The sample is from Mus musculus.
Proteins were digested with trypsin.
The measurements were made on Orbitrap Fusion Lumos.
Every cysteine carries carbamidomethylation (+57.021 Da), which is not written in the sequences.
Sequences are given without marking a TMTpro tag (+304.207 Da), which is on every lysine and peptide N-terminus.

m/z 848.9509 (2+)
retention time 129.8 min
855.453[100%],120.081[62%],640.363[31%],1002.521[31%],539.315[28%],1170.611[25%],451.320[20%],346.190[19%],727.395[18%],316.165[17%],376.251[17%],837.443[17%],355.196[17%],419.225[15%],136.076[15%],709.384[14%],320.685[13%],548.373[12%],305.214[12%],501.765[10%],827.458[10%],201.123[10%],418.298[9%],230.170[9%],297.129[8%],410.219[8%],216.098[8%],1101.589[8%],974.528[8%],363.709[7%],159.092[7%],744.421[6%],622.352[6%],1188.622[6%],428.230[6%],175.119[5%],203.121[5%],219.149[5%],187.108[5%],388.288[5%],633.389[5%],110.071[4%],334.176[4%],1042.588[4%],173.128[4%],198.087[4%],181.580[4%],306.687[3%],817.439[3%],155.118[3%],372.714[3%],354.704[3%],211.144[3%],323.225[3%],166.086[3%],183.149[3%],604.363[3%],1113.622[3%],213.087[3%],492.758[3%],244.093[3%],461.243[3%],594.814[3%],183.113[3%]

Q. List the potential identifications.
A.
1. AYTSQFVSLVMF	99%

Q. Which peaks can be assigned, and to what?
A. 166.086 (y1) | 297.129 (y2) | 376.251 (b1) | 539.315 (b2) | 640.363 (b3) | 727.395 (b4) | 855.453 (b5) | 1002.521 (b6) | 1101.589 (b7) | 1188.622 (b8) | 622.352 (b3-H2O) | 709.384 (b4-H2O) | 837.443 (b5-H2O) | 1170.611 (b8-H2O) | 827.458 (a5) | 974.528 (a6) | 173.128 (internal-SL-CO) | 183.113 (internal-SL-H2O) | 187.108 (internal-VS) | 198.087 (internal-SQ-H2O) | 201.123 (internal-SL) | 216.098 (internal-SQ) | 316.165 (internal-FVS-H2O) | 334.176 (internal-FVS) | 120.081 (immonium F) | 136.076 (immonium Y) | 305.214 (tag ion)

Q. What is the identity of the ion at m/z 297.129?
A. m/z 297.129 is identified as y2, representing the last 2 residues (MF), charge 1+.

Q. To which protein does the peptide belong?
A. Glutamine--fructose-6-phosphate aminotransferase [isomerizing] 1 (Gfpt1, P47856), residues 493 to 504.

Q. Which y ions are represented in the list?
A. y1 and y2.

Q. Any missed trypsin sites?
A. Missed sites: 0.